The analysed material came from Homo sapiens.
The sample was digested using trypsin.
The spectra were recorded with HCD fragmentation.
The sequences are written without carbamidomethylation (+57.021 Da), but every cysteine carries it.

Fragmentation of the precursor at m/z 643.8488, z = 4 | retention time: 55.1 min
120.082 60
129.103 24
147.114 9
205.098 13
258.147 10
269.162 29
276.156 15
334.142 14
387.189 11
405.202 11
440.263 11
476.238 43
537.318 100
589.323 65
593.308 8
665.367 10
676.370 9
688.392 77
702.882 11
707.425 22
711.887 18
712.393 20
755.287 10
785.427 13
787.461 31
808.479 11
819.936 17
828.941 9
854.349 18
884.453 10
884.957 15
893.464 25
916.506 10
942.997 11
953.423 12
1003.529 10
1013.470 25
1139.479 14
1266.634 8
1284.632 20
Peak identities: {"147.114": "y1 +K", "276.156": "y2 +E", "405.202": "y3 +E", "476.238": "y4 +A", "589.323": "y5 +L", "688.392": "y6 +V", "787.461": "y7 +V", "916.506": "y8 +E", "1003.529": "y9 +S", "665.367": "b5", "676.370": "b12(2+)", "711.887": "b13(2+) +A", "785.427": "b14(2+) +F", "828.941": "b15(2+) +S", "893.464": "b16(2+) +E", "942.997": "b17(2+) +V", "129.103": "y1-H2O", "258.147": "y2-H2O", "387.189": "y3-H2O", "702.882": "b13-H2O(2+)", "819.936": "b15-H2O(2+)", "884.453": "b16-H2O(2+)", "884.957": "b16-NH3(2+)", "120.082": "Imm-F", "712.393": "b13(2+)+i"}
Candidates, best first:
* KIFEFKETLGTGAFSEVVLAEEK	99%
Mods: none; Elemental formula: C119H186N26O37; Calculated mass: 2571.3472 Da; Matched intensity: 63%; Source protein: Calcium/calmodulin-dependent protein kinase type 1D (CAMK1D, Q8IU85); Residues: 21-43